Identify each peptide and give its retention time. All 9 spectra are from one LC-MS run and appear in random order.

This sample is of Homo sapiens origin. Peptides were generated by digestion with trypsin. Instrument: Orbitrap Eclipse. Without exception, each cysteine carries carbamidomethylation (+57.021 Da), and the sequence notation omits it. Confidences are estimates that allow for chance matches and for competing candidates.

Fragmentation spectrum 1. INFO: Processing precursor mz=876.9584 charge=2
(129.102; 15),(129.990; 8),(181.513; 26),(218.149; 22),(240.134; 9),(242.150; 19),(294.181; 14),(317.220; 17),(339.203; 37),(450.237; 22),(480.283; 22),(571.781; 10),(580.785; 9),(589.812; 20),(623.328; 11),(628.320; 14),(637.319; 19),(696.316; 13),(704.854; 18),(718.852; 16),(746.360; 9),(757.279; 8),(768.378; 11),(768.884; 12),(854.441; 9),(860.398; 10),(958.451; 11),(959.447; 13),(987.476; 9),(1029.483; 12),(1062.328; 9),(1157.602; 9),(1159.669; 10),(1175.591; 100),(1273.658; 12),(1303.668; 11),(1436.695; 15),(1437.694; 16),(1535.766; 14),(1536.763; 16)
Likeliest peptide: (-17.03)-QPLQKPSHCTIYVAK, 0.99
Assignments: 1175.591 y10; 339.203 internal PLQ; 450.237 b4; 480.283 y4; 218.149 y2; 637.319 b11(2+); 242.150 internal LQ; 317.220 y3; 1437.694 b12 iso1; 1536.763 b13 iso1; 718.852 b12(2+); 129.102 y1-H2O; 1436.695 b12; 294.181 a3; 628.320 b11-H2O(2+); 1535.766 b13; 696.316 internal PSHCTI; 1273.658 b11; 768.884 b13(2+) iso1; 1303.668 y11; 768.378 b13(2+); 571.781 b10-H2O(2+); 580.785 b10(2+); 854.441 y7
Eluted at 47.7 min

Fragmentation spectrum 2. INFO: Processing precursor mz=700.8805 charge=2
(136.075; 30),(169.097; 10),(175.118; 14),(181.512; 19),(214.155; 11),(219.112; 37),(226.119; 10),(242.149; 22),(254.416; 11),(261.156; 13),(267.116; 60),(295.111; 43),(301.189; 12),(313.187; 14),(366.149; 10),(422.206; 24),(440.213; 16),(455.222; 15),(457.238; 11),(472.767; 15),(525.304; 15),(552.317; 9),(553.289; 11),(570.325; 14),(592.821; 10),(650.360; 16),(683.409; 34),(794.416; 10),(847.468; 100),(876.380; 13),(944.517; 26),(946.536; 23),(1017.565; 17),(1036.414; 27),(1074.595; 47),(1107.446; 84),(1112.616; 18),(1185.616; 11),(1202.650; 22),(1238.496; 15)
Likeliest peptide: TPQGAVPAYLLDR, 0.99
Assignments: 847.468 y7; 1074.595 y10; 136.075 Imm-Y; 946.536 y8; 1202.650 y11; 1017.565 y9; 650.360 y12(2+); 455.222 b5; 175.118 y1; 1185.616 y11-NH3; 592.821 y11-H2O(2+)
Eluted at 79.6 min

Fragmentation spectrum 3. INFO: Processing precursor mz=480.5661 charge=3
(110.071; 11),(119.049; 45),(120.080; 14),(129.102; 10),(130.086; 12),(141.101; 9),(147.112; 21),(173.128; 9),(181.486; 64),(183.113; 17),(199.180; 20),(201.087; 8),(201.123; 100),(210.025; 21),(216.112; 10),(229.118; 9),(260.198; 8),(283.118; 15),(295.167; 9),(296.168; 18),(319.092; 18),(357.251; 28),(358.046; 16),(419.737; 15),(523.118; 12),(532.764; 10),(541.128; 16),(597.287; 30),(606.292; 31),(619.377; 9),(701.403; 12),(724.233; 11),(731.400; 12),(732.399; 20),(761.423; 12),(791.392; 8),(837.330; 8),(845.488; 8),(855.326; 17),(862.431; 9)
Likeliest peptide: DLEEDHACIPIK, 0.99
Assignments: 201.123 a2; 606.292 y10(2+); 597.287 y10-H2O(2+); 357.251 y3; 147.112 y1; 419.737 y7(2+); 701.403 y6; 130.086 y1-NH3; 110.071 Imm-H; 129.102 y1-H2O; 532.764 y9-H2O(2+); 229.118 b2; 260.198 y2
Eluted at 56.6 min

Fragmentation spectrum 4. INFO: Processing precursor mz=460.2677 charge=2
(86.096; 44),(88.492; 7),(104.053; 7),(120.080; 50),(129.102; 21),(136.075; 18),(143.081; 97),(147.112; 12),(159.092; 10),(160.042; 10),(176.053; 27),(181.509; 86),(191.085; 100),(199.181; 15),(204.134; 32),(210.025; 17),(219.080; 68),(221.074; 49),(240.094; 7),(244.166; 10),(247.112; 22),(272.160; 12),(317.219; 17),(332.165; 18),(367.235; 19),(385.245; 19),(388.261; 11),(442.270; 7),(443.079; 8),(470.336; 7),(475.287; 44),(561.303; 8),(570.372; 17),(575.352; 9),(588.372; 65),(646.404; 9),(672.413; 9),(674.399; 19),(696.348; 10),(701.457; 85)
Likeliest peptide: SMLLSAIGK, 0.99
Assignments: 191.085 a2; 701.457 y7; 219.080 b2; 588.372 y6; 86.096 Imm-L/I; 475.287 y5; 204.134 y2; 129.102 y1-H2O; 385.245 internal LLSA; 332.165 b3; 317.219 y3; 272.160 internal LSA; 147.112 y1; 388.261 y4; 104.053 Imm-M
Eluted at 72.2 min

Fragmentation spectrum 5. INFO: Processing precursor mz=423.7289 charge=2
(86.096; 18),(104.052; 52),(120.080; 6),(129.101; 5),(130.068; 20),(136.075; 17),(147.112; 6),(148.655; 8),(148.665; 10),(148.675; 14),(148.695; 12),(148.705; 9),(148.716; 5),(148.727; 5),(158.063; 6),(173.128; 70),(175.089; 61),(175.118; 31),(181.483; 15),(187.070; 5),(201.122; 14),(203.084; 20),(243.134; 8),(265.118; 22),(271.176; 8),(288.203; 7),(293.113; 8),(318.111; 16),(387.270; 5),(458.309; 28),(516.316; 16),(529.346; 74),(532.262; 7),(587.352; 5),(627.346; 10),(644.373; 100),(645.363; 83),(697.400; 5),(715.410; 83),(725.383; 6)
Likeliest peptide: MADQLLR, 0.99
Assignments: 644.373 y5; 715.410 y6; 529.346 y4; 175.089 a2; 104.052 Imm-M; 175.118 y1; 203.084 b2; 86.096 Imm-L/I; 318.111 b3; 627.346 y5-NH3; 271.176 y2-NH3; 288.203 y2; 187.070 internal AD; 697.400 y6-H2O
Eluted at 43.0 min

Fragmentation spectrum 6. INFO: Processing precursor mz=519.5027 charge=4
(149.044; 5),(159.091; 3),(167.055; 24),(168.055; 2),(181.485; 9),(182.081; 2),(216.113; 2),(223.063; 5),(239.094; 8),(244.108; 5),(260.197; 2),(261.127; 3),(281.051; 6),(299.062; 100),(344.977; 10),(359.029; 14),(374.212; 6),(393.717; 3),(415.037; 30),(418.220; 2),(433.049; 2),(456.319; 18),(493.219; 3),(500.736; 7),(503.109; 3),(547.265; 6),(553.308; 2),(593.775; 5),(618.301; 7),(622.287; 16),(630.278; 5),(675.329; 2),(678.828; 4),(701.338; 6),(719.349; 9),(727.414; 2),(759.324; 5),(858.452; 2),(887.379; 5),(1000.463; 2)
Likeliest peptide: RNFEATLGWLQEHACSR, 0.99
Assignments: 622.287 y10(2+); 719.349 b6; 618.301 b5; 500.736 y8(2+); 701.338 b6-H2O; 547.265 b4; 887.379 y7; 593.775 y9(2+); 759.324 y6; 630.278 y5; 678.828 y11(2+); 159.091 Imm-W; 493.219 y4; 1000.463 y8; 418.220 b3
Eluted at 83.1 min

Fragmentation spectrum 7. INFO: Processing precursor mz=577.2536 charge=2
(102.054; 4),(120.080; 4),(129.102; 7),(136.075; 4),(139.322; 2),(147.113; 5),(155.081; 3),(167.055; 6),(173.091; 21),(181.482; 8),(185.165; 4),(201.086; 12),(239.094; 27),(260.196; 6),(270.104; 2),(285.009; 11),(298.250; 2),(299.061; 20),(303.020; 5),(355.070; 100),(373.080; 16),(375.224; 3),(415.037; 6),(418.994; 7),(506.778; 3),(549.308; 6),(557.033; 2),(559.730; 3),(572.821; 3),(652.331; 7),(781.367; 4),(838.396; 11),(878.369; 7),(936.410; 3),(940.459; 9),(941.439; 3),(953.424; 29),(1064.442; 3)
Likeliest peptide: AEDGENYDIK, 0.99
Assignments: 953.424 y8; 173.091 a2; 201.086 b2; 838.396 y7; 129.102 y1-H2O; 652.331 y5; 260.196 y2; 147.113 y1; 136.075 Imm-Y; 102.054 Imm-E; 781.367 y6; 375.224 y3; 1064.442 y9-H2O
Eluted at 27.0 min

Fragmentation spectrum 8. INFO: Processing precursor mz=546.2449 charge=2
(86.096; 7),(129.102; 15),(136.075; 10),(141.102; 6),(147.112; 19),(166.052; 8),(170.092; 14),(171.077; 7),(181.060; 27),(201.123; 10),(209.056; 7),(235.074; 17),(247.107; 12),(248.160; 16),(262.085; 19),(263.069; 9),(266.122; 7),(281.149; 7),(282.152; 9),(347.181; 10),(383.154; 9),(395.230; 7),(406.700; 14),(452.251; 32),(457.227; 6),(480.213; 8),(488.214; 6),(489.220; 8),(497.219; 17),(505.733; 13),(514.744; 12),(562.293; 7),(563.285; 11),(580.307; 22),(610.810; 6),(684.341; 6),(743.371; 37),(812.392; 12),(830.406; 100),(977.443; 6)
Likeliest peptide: NM(+15.99)SYQGFTK, 0.99
Assignments: 830.406 y7; 743.371 y6; 452.251 y4; 580.307 y5; 262.085 b2; 147.112 y1; 235.074 internal M(+15.99)S; 248.160 y2; 129.102 y1-H2O; 406.700 y7-H2O(2+); 812.392 y7-H2O; 563.285 y5-NH3; 136.075 Imm-Y; 480.213 y8-H2O(2+); 489.220 y8(2+); 562.293 y5-H2O; 395.230 y3; 977.443 y8; 457.227 y8-CH4SO(2+)
Eluted at 42.5 min

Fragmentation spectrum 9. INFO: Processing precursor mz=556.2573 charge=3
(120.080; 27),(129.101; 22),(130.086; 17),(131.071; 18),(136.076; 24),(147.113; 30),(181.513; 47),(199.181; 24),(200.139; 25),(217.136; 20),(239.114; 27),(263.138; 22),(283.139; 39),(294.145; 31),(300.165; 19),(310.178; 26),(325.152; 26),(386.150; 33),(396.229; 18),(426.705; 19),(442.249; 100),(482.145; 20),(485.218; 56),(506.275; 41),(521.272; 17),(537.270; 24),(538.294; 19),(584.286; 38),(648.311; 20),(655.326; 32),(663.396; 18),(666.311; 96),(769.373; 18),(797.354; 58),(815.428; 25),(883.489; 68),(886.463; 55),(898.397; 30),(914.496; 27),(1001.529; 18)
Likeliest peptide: THM(+15.99)VVANTMEDFQK, 0.99
Assignments: 666.311 y5; 797.354 y6; 485.218 b4; 584.286 b5; 386.150 b3; 655.326 b6; 898.397 y7; 147.113 y1; 239.114 b2; 120.080 Imm-F; 537.270 y4; 129.101 y1-H2O; 426.705 b8-H2O(2+); 769.373 b7; 130.086 y1-NH3
Eluted at 45.0 min